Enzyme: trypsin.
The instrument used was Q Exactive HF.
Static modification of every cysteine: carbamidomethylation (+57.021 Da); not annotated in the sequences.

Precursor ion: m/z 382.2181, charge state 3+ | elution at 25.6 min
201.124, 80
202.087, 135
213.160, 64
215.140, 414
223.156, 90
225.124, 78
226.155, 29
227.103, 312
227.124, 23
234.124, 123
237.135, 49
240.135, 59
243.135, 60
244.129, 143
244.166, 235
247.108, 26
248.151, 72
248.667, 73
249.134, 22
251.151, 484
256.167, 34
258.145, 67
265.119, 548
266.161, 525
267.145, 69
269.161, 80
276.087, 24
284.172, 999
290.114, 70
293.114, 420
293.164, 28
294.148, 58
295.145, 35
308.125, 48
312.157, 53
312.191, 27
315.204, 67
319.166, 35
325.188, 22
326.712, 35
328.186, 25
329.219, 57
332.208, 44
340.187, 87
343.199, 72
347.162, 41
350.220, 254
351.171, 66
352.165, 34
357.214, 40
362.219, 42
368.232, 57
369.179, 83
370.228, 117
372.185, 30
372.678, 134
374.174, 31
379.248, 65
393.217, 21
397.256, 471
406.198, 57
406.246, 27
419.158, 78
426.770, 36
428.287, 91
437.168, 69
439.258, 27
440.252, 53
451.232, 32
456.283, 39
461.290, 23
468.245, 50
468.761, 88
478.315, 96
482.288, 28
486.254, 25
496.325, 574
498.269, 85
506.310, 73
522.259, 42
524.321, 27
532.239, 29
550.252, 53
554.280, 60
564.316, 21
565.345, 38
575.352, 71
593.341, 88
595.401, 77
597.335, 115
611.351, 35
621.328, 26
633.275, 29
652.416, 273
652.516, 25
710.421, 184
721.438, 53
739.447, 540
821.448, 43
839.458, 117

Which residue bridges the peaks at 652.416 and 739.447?
The gap equals 87.031 and corresponds to serine (S), which has a residue mass of 87.032.

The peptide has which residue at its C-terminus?
That is lysine (K).

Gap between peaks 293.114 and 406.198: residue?
Taking the difference yields 113.084, in agreement with leucine or isoleucine (L/I), residue mass 113.084.

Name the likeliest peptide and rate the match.
- YELSGVVLHK (99%)

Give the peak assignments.
284.172 y2, 397.256 y3, 496.325 y4, 248.667 y4 2+, 652.416 y6, 326.712 y6 2+, 739.447 y7, 370.228 y7 2+, 426.770 y8 2+, 293.114 b2, 406.198 b3, 550.252 b5, 266.161 y2-H2O, 267.145 y2-NH3, 379.248 y3-H2O, 478.315 y4-H2O, 721.438 y7-H2O, 482.288 y9-H2O 2+, 532.239 b5-H2O, 265.119 a2, 522.259 a5, 201.124 LS internal, 213.160 VL internal, 215.140 EL-CO internal, 223.156 LH-CO internal, 225.124 EL-H2O internal, 240.135 LSG-H2O internal, 243.135 EL internal, 244.129 SGV internal, 251.151 LH internal, 256.167 GVV internal, 258.145 LSG internal, 343.199 SGVV internal, 350.220 VLH internal, 357.214 LSGV internal